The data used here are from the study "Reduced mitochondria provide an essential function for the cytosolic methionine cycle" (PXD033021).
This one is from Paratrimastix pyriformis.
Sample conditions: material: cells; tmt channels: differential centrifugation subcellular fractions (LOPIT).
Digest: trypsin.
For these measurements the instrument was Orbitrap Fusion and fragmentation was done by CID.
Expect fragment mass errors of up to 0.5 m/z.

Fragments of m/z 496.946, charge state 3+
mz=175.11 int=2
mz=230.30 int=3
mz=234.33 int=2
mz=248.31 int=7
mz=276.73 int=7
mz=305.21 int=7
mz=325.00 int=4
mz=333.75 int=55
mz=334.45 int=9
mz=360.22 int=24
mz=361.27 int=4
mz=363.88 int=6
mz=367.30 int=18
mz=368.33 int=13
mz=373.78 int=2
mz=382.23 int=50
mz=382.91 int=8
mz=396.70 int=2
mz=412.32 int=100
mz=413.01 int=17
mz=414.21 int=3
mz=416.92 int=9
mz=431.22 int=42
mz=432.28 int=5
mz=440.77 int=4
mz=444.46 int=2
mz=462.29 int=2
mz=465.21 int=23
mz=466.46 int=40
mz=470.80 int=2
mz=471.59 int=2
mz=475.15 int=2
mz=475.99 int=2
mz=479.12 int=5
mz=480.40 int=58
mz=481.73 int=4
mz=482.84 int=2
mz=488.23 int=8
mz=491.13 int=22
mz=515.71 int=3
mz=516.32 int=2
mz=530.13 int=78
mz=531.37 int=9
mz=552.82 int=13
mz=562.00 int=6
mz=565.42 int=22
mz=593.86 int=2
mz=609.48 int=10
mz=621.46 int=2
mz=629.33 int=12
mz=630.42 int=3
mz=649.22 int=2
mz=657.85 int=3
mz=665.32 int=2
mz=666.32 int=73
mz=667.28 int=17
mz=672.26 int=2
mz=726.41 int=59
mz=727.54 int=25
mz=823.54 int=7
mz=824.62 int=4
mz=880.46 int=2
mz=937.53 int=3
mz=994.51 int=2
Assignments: 175.11 -> y1 +R | 360.22 -> y3 +GQ | 431.22 -> y4 +A | 629.33 -> y6 +VV | 726.41 -> y7 +P | 363.88 -> y7^2+ | 823.54 -> y8 +P | 412.32 -> y8^2+ | 880.46 -> y9 +G | 440.77 -> y9^2+ | 937.53 -> y10 +G | 994.51 -> y11 +G | 562.00 -> y12^2+ +Q | 367.30 -> b1 +[+229.1629]-H | 248.31 -> b2^2+ +Q | 276.73 -> b3^2+ +G | 305.21 -> b4^2+ +G | 666.32 -> b5 +G | 333.75 -> b5^2+ | 382.23 -> b6^2+ +P | 480.40 -> b8^2+ +PV | 565.42 -> b10^2+ +VA | 593.86 -> b11^2+ +G | 657.85 -> b12^2+ +Q | 530.13 -> b9^2+ or y5 | 491.13 -> precursor-18^3+ | 361.27 -> y3 M+1 | 432.28 -> y4 M+1 | 630.42 -> y6 M+1 | 667.28 -> b5 M+1 | 727.54 -> y7 M+1 | 824.62 -> y8 M+1
First choice: [+229.1629]-HQGGGPPVVAGQR
Match probability: 99%
Modifications: a TMT 6/10/11-plex tag on the N-terminus
Molecular formula: C61[13C]4H106N21[15N]O18
Theoretical neutral mass: 1487.8160 Da
Matched intensity: 77%
Cleavages seen: 12 of 12
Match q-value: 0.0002
Stretches of unproven order: none